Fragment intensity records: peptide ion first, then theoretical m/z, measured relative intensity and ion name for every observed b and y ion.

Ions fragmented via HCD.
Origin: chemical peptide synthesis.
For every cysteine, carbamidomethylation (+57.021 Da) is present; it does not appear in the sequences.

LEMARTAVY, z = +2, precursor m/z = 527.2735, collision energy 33
182.081|34 (y1)
243.134|31 (b2)
281.150|6 (y2)
351.684|3 (b6^2+)
374.174|1 (b3)
387.202|4 (b7^2+)
601.313|5 (b5)
609.336|5 (y5)
680.373|20 (y6)
702.360|5 (b6)
773.397|38 (b7)
811.413|100 (y7)
872.466|31 (b8)
940.456|35 (y8)

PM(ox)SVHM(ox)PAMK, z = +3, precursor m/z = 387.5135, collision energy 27
147.113|47 (y1)
223.625|14 (y4^2+)
245.095|19 (b2)
278.153|24 (y2)
284.631|100 (b5^2+)
297.143|3 (y5^2+)
332.127|5 (b3)
349.190|16 (y3)
358.149|65 (b6^2+)
365.672|20 (y6^2+)
406.675|13 (b7^2+)
415.207|4 (y7^2+)
431.196|24 (b4)
442.194|50 (b8^2+)
446.243|93 (y4)
458.723|22 (y8^2+)
532.240|22 (y9^2+)
568.255|31 (b5)
593.279|19 (y5)
715.290|3 (b6)
730.337|9 (y6)

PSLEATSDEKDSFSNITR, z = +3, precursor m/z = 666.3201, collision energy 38
175.119|27 (y1)
185.092|52 (b2)
276.167|15 (y2)
298.176|11 (b3)
389.251|8 (y3)
427.219|15 (b4)
498.256|3 (b5)
503.294|13 (y4)
534.278|7 (y9^2+)
590.326|39 (y5)
598.799|3 (y10^2+)
599.304|2 (b6)
699.828|8 (y12^2+)
737.394|26 (y6)
750.352|11 (y13^2+)
785.871|6 (y14^2+)
801.362|3 (b8)
824.426|86 (y7)
850.392|8 (y15^2+)
906.934|2 (y16^2+)
939.453|100 (y8)
950.450|8 (y17^2+)
1067.548|25 (y9)
1196.591|19 (y10)
1311.618|15 (y11)
1398.650|16 (y12)
1499.697|8 (y13)
1570.734|3 (y14)

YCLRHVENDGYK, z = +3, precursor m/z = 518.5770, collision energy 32
147.113|48 (y1)
297.147|1 (b4^2+)
310.176|11 (y2)
324.101|15 (b2)
365.676|21 (b5^2+)
367.198|44 (y3)
412.693|1 (y7^2+)
415.211|10 (b6^2+)
479.732|15 (b7^2+)
481.222|5 (y8^2+)
482.225|8 (y4)
536.753|13 (b8^2+)
559.273|12 (y9^2+)
593.286|20 (b4)
594.267|36 (b9^2+)
596.267|20 (y5)
615.815|77 (y10^2+)
622.777|53 (b10^2+)
695.830|100 (y11^2+)
704.309|6 (b11^2+)
725.310|32 (y6)
730.345|44 (b5)
824.378|12 (y7)
829.414|10 (b6)
958.456|5 (b7)
961.437|5 (y8)
1187.526|1 (b9)
1244.548|12 (b10)

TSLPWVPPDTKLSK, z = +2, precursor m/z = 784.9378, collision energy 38
147.113|2 (y1)
189.087|6 (b2)
234.145|4 (y2)
302.171|1 (b3)
347.229|4 (y3)
394.729|1 (y7^2+)
399.224|2 (b4)
443.256|5 (y8^2+)
475.324|4 (y4)
576.372|10 (y5)
585.303|1 (b5)
634.356|16 (y11^2+)
691.398|4 (y6)
788.451|12 (y7)
878.477|1 (b8)
885.504|100 (y8)
984.572|9 (y9)
1170.652|1 (y10)
1267.704|3 (y11)

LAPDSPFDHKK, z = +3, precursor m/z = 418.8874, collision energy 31
147.113|100 (y1)
185.128|75 (b2)
206.637|16 (y3^2+)
275.208|20 (y2)
386.211|39 (y6^2+)
412.267|40 (y3)
429.727|56 (y7^2+)
487.241|27 (y8^2+)
535.767|91 (y9^2+)
571.285|21 (y10^2+)
674.362|14 (y5)
771.415|54 (y6)
858.447|49 (y7)
973.474|26 (y8)

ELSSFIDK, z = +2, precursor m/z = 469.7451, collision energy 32
147.113|34 (y1)
243.134|10 (b2)
261.650|2 (y4^2+)
262.140|100 (y2)
305.166|1 (y5^2+)
348.682|4 (y6^2+)
375.224|50 (y3)
522.292|69 (y4)
609.324|35 (y5)
696.356|92 (y6)
809.440|4 (y7)

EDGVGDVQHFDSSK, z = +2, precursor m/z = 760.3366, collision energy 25
234.145|4 (y2)
302.098|17 (b3)
321.177|24 (y3)
401.167|17 (b4)
436.204|21 (y4)
560.257|23 (y10^2+)
573.215|8 (b6)
583.272|19 (y5)
609.791|8 (y11^2+)
638.302|100 (y12^2+)
695.815|27 (y13^2+)
720.331|37 (y6)
800.342|6 (b8)
848.390|25 (y7)
937.401|8 (b9)
947.458|26 (y8)
1084.469|7 (b10)
1119.506|96 (y10)
1199.496|9 (b11)

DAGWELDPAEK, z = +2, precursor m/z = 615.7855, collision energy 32
147.113|4 (y1)
187.071|20 (b2)
276.155|7 (y2)
347.193|3 (y3)
430.172|7 (b4)
444.245|100 (y4)
494.243|2 (y8^2+)
558.272|1 (y10^2+)
559.272|17 (y5)
672.356|33 (y6)
787.326|1 (b7)
801.399|65 (y7)
987.478|8 (y8)
1044.500|16 (y9)

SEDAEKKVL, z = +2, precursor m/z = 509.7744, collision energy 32
132.102|29 (y1)
217.082|100 (b2)
231.170|19 (y2)
332.109|52 (b3)
344.224|9 (y6^2+)
359.265|22 (y3)
394.693|6 (b7^2+)
401.737|44 (y7^2+)
403.146|15 (b4)
444.227|44 (b8^2+)
466.258|18 (y8^2+)
487.360|25 (y4)
532.189|12 (b5)
616.403|17 (y5)
660.284|4 (b6)
687.440|24 (y6)
788.378|39 (b7)
802.467|60 (y7)
887.447|17 (b8)
931.509|3 (y8)

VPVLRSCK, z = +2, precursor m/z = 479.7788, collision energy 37
147.113|42 (y1)
197.128|24 (b2)
307.143|5 (y2)
394.175|5 (y3)
430.245|100 (y7^2+)
550.277|5 (y4)
663.361|51 (y5)
762.429|53 (y6)
812.445|5 (b7)
859.482|33 (y7)

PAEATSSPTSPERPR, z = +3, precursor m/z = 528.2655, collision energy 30
169.097|30 (b2)
175.119|1 (y1)
214.640|1 (y3^2+)
272.172|2 (y2)
298.140|15 (b3)
327.688|1 (y5^2+)
369.177|8 (b4)
371.204|1 (y6^2+)
428.273|3 (y3)
470.254|9 (y8^2+)
513.770|8 (y9^2+)
557.286|23 (y10^2+)
607.810|40 (y11^2+)
643.328|55 (y12^2+)
654.368|3 (y5)
707.850|100 (y13^2+)
741.400|1 (y6)
743.368|85 (y14^2+)
939.501|2 (y8)